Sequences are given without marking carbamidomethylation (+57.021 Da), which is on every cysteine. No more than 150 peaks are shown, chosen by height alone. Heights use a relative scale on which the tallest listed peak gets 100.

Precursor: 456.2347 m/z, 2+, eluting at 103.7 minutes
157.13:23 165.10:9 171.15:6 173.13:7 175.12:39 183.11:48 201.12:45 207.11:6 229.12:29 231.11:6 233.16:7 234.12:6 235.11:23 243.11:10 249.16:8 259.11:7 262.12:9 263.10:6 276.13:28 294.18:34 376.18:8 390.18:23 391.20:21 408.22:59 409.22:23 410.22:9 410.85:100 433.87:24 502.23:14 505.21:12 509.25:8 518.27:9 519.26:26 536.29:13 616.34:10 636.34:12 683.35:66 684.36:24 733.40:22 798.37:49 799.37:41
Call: LDFQNFK (prob. 99%)
Modifications: none | Chemical formula: C43H62N10O12 | Precursor error: -0.0 ppm | Share of listed intensity explained: 58% | Bond coverage: 5 of 6 | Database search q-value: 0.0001 | Source protein: 4-hydroxy-3-methylbut-2-en-1-yl diphosphate synthase (flavodoxin) (ispG, Q9HXJ4) | Protein positions: 173-179 | Taxon: Pseudomonas aeruginosa | Residues the ladder does not order: F6-K7
Annotated peaks: y5 = 683.35, y3 = 408.22, y6 = 798.37, a2 = 201.12, y6 iso1 = 799.37, y2 = 294.18, b2 = 229.12, FQ internal = 276.13, y4-NH3 = 519.26, y5 iso1 = 684.36, FQN internal = 390.18, DF-CO internal = 235.11, y3-NH3 = 391.20, y4 = 536.29, DFQN internal = 505.21, QN internal = 243.11, NF internal = 262.12, y4-H2O = 518.27, b3 = 376.18, DF internal = 263.10, NF-CO internal = 234.12

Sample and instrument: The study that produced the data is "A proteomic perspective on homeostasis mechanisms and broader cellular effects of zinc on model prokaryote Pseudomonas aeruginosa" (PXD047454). Material from Pseudomonas aeruginosa PAO1 was analysed. Sample conditions: material: cells; medium: M9 minimal medium; time: 16 h (mid-log phase). Proteolytic enzyme: trypsin. Instrument = Q Exactive.